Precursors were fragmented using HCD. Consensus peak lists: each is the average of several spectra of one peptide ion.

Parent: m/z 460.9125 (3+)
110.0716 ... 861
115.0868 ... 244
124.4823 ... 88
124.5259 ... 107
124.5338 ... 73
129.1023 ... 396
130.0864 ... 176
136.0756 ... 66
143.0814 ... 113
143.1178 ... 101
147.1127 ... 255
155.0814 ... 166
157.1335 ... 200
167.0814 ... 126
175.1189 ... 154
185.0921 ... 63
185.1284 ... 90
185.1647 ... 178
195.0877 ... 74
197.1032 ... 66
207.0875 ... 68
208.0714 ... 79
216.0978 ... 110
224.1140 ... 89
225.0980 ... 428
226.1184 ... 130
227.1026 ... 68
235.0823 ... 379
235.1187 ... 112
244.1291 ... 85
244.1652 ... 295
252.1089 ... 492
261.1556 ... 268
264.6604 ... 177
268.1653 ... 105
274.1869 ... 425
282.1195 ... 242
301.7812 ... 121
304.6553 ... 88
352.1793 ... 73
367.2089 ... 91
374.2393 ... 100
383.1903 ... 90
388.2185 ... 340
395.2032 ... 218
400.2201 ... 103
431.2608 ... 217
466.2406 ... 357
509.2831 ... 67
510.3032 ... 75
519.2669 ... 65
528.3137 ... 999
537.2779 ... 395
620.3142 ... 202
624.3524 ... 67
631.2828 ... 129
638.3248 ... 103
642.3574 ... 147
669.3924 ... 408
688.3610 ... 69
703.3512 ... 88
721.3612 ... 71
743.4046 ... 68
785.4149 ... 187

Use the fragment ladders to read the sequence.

The neutral mass of the precursor (m/z 460.9125, 3+) is 1379.716 Da.

y ladder, read from the C-terminal end, beginning with water plus a proton (19.018):
y1 147.1127: +128.0949 = K
y2 261.1556: +114.0429 = N
y3 374.2393: +113.0837 = L/I
y4 431.2608: +57.0215 = G
y5 528.3137: +97.0529 = P
y6 642.3574: +114.0437 = N
y7 743.4046: +101.0472 = T
Step from the last y ion to MH+: 637.32 = a gap that this step does not resolve

Take a proton (1.007) as the start and read the b series from the N-terminus:
b2 225.0980: +224.0907 = possibly H + S
b3 282.1195: +57.0215 = G
b4 395.2032: +113.0837 = L/I
b5 466.2406: +71.0374 = A
b6 537.2779: +71.0373 = A
b7 638.3248: +101.0469 = T

So far the sequence reads [224.0907]GLAATTNPGLNK, with masses in place of the unread parts. Leu and Ile weigh the same, so both are written L.

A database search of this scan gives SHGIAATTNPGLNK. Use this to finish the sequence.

SH weighs 224.091, for the gap of 224.0907.
Peptide mass: 1379.716 Da (calculated).

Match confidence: very strong
Assigned peaks: imm. H 110.0716, int(AA-CO) 115.0868, y1-H2O+ 129.1023, y1-NH3+ 130.0864, int(AA) 143.0814, y1+ 147.1127, int(PG) 155.0814, int(IA-CO) 157.1335, int(IA) 185.1284, int(HG) 195.0877, a2+ 197.1032, b2-H2O+ 207.0875, int(TN) 216.0978, b2+ 225.0980, y2-NH3+ 244.1291, y2+ 261.1556, y5++ 264.6604, int(PGL) 268.1653, b3+ 282.1195, a4+ 367.2089, y3+ 374.2393, b4+ 395.2032, y4+ 431.2608, b5+ 466.2406, a6+ 509.2831, b6-H2O+ 519.2669, y5+ 528.3137, b6+ 537.2779, b7-H2O+ 620.3142, b7+ 638.3248, y6+ 642.3574, b8-H2O+ 721.3612, y7+ 743.4046